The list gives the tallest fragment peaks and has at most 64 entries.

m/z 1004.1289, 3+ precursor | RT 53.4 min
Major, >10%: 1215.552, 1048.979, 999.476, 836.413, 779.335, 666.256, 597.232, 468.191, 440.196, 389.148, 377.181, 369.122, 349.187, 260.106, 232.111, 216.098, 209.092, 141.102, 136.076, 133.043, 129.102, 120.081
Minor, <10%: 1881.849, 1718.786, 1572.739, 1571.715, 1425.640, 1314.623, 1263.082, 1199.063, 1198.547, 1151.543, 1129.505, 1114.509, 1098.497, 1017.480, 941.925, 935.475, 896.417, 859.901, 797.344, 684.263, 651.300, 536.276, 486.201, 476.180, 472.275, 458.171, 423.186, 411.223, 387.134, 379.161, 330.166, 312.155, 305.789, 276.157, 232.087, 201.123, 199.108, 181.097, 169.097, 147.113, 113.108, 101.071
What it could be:
1. EPC(cam)VESLVSQYFQT(fo)VTDYGKDLM(ox)EK | highly likely
Mods: carbamidomethylation on C3, formylation on T14 and oxidation on M23; Cleavages seen: 18 of 24; Protein match: Apolipoprotein A-II (APOA2, P02652); Location: 27-51; Measured neutral mass: 3009.365 Da; Residues whose order the peaks leave open: E1-C3, S6-L7, S9-Q10, Q13-T14, G19-K20
Annotation: 101.071 = Q immonium; 120.081 = F immonium; 129.102 = y1-H2O; 133.043 = C(cam) immonium; 136.076 = Y immonium; 147.113 = y1; 199.108 = a2; 201.123 = int SL; 209.092 = b2-H2O; 216.098 = int SQ; 232.111 = int C(cam)V-CO; 260.106 = int C(cam)V; 276.157 = y2; 312.155 = int ESL-H2O; 330.166 = int ESL; 349.187 = int YGK; 369.122 = b3-H2O; 379.161 = int SQY; 387.134 = b3; 389.148 = int C(cam)VE; 423.186 = y3; 468.191 = b4-H2O; 472.275 = y4-CH4SO; 476.180 = int C(cam)VES; 486.201 = b4; 536.276 = y4; 597.232 = b5-H2O; 651.300 = y5; 684.263 = b6-H2O; 797.344 = b7-H2O; 836.413 = y7; 859.901 = y14 2+; 896.417 = b8-H2O; 935.475 = y8-CH4SO; 999.476 = y8; 1048.979 = y17 2+; 1098.497 = y18 2+; 1114.509 = y9; 1129.505 = b10; 1198.547 = y20 2+; 1215.552 = y10; 1263.082 = y21 2+; 1314.623 = y11; 1425.640 = y12-H2O; 1571.715 = y13; 1718.786 = y14; 1881.849 = y15

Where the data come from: Organism: Homo sapiens. The protein sample was treated with trypsin for digestion. The measurements were made on Q Exactive.